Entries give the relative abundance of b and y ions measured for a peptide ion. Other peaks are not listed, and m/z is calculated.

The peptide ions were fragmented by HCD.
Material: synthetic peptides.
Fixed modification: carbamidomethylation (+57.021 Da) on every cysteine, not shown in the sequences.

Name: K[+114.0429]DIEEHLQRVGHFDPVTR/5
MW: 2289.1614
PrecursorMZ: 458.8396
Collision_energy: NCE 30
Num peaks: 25
175.1190 90 y1
236.6475 270 y4(2+)
276.1666 200 y2
294.1610 10 y5(2+)
358.1721 40 b2
375.2350 140 y3
436.2247 20 y7(2+)
471.2562 30 b3
472.2878 999 y4
475.5967 30 y12(3+)
521.2831 110 y13(3+)
564.2972 90 y14(3+)
587.3148 70 y5
592.3202 20 y10(2+)
606.9676 20 b14(3+)
607.3115 120 y15(3+)
645.0062 40 y16(3+)
656.3495 70 y11(2+)
681.8599 40 b10(2+)
683.3484 90 y17(3+)
712.8915 80 y12(2+)
734.3832 30 y6
781.4210 20 y13(2+)
845.9423 20 y14(2+)
910.4636 20 y15(2+)

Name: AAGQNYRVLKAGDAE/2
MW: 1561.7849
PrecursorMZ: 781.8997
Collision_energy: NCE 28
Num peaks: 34
143.0815 60 b2
148.0604 50 y1
200.1030 10 b3
219.0975 100 y2
328.1616 40 b4
334.1245 20 y3
391.1460 40 y4
430.7223 20 b8(2+)
442.2045 20 b5
462.1831 230 y5
487.2643 10 b9(2+)
551.3118 80 b10(2+)
586.8304 460 b11(2+)
590.2780 250 y6
605.2678 20 b6
615.3411 180 b12(2+)
618.3226 30 y11(2+)
672.8546 999 b13(2+)
682.3519 40 y12(2+)
703.3621 80 y7
708.3731 280 b14(2+)
710.8626 250 y13(2+)
746.3812 90 y14(2+)
761.3689 80 b7
802.4305 30 y8
860.4373 130 b8
958.5316 30 y9
973.5214 450 b9
1101.6163 370 b10
1121.5950 30 y10
1172.6534 70 b11
1229.6749 20 b12
1235.6378 50 y11
1420.7179 20 y13

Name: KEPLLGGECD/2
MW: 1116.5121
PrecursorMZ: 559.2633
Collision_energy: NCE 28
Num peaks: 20
134.0448 170 y1
258.1448 190 b2
294.0754 999 y2
319.6972 20 b6(2+)
348.2080 30 b7(2+)
355.1976 30 b3
412.7292 100 b8(2+)
423.1180 60 y3
468.2816 290 b4
480.1395 60 y4
492.7446 80 b9(2+)
537.1609 450 y5
581.3657 699 b5
638.3872 110 b6
650.2450 250 y6
695.4086 110 b7
763.3291 30 y7
824.4512 579 b8
860.3818 390 y8
984.4819 100 b9

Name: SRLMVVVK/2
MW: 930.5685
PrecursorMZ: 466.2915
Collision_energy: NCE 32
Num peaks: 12
147.1128 420 y1
244.1404 20 b2
244.6361 10 b4(2+)
246.1812 250 y2
294.1703 20 b5(2+)
343.7045 20 b6(2+)
345.2496 30 y3
488.2650 120 b4
587.3334 589 b5
686.4018 999 b6
688.4426 30 y6
785.4702 360 b7

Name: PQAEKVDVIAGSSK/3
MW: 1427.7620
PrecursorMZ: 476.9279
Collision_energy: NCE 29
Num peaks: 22
147.1128 120 y1
225.1214 10 y5(2+)
226.1186 20 b2
234.1448 100 y2
281.6634 80 y6(2+)
297.1557 30 b3
321.1768 80 y3
378.1983 390 y4
384.6980 70 b7(2+)
426.1983 30 b4
434.2322 30 b8(2+)
449.2354 999 y5
526.2928 10 b10(2+)
554.2933 210 b5
562.3195 490 y6
602.3326 30 y12(2+)
653.3617 140 b6
661.3879 100 y7
768.3887 699 b7
776.4149 90 y8
867.4570 669 b8
980.5411 30 b9

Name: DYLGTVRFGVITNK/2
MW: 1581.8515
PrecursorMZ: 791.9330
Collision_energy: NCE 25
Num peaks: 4
362.2034 666 y3
734.4196 999 y13(2+)
1108.5786 333 b10
1221.6626 666 b11

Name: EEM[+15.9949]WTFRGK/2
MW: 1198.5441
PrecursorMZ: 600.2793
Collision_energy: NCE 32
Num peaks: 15
147.1128 40 y1
204.1343 90 y2
259.0925 160 b2
360.2354 150 y3
397.7190 70 y6(2+)
406.1279 150 b3
471.2367 310 y7(2+)
507.3038 470 y4
535.7581 90 y8(2+)
608.3515 999 y5
794.4308 779 y6
941.4662 140 y7
996.4244 20 b7
1053.4458 20 b8
1070.5088 10 y8

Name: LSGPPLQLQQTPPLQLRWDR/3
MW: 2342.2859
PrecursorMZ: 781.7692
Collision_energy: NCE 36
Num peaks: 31
175.1190 598 y1
201.1234 62 b2
258.1448 31 b3
290.1459 31 y2
355.1976 31 b4
452.2504 31 b5
476.2252 72 y3
542.3065 51 y8(2+)
565.3344 21 b6
590.8329 433 y9(2+)
641.3568 165 y10(2+)
693.3930 41 b7
705.3860 196 y11(2+)
745.4104 10 y5
769.4153 350 y12(2+)
806.4771 31 b8
825.9573 577 y13(2+)
873.4689 31 y6
889.9866 350 y14(2+)
934.5356 21 b9
946.5287 268 y15(2+)
986.5530 103 y7
995.0551 999 y16(2+)
1043.5814 93 y17(2+)
1072.0922 185 y18(2+)
1083.6058 31 y8
1115.6082 206 y19(2+)
1163.6418 309 b11
1180.6586 103 y9
1281.7062 21 y10
1409.7648 21 y11

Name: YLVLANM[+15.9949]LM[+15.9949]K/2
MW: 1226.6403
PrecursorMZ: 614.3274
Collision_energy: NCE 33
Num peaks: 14
147.1128 50 y1
277.1547 999 b2
294.1482 80 y2
376.2231 200 b3
407.2323 60 y3
426.7195 30 y7(2+)
476.2537 10 y8(2+)
489.3072 10 b4
554.2676 40 y4
668.3106 140 y5
739.3477 370 y6
852.4318 360 y7
951.5002 280 y8
1064.5842 20 y9

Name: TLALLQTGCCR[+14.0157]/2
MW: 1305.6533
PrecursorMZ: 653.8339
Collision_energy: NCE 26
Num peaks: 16
189.1346 60 y1
215.1390 350 b2
286.1761 569 b3
399.2602 410 b4
454.7075 70 y7(2+)
509.1959 40 y3
511.2495 40 y8(2+)
512.3442 140 b5
546.7681 100 y9(2+)
566.2173 440 y4
640.4028 30 b6
667.2650 669 y5
795.3236 999 y6
908.4077 779 y7
1021.4918 240 y8
1092.5288 270 y9

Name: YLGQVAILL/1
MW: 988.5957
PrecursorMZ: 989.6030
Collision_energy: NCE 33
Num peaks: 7
245.1860 120 y2
277.1547 999 b2
334.1761 400 b3
462.2347 629 b4
561.3031 320 b5
632.3402 569 b6
745.4243 220 b7